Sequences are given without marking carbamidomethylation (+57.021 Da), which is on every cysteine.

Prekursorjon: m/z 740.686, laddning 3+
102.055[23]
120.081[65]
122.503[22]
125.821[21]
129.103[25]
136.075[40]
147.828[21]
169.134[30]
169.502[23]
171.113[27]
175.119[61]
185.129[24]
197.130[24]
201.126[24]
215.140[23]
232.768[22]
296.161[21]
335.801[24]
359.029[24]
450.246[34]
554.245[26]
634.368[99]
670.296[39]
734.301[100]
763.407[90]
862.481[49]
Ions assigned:
- 175.12: y(1)
- 450.25: y(3)
- 634.37: y(5)
- 763.41: y(6)
- 862.48: y(7)
- 734.30: b(6)
- 670.30: b(6)-64
- 171.11: AV internal
- 185.13: AL internal
- 296.16: PPT internal
- 554.25: PPTEE internal
- 102.06: Imm-E
- 120.08: Imm-F
First choice: M[Oxidation]M[Oxidation]RPGEPPTEEAVEALFQR [90%]
Modified residues: oxidation on M1 and oxidation on M2
Monoisotopic mass: 2219.0351 Da
Share of listed intensity explained: 67%
Source protein: DNA-directed RNA polymerase subunit beta (rpoB, Q0K606)
Protein positions: 373-391
Species: Cupriavidus necator
Observed mass: 2219.036 Da

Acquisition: organism=Cupriavidus necator H16. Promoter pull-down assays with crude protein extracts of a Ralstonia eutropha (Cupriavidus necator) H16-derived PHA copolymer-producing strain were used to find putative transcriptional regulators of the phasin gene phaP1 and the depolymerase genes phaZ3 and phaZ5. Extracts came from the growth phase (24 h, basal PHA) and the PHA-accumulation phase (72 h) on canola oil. Conditions of this sample: strain: Re2058/pCB113 (derived from H16); material: promoter pull-down eluate from crude protein extract; medium: mineral salts medium with canola oil and urea; treatment: promoter DNA pull-down. Digestion was done with trypsin. The mass spectrometer used for acquisition was Q Exactive HF. Processing: isotope clusters collapsed and converted to charge 1; other peaks left as measured.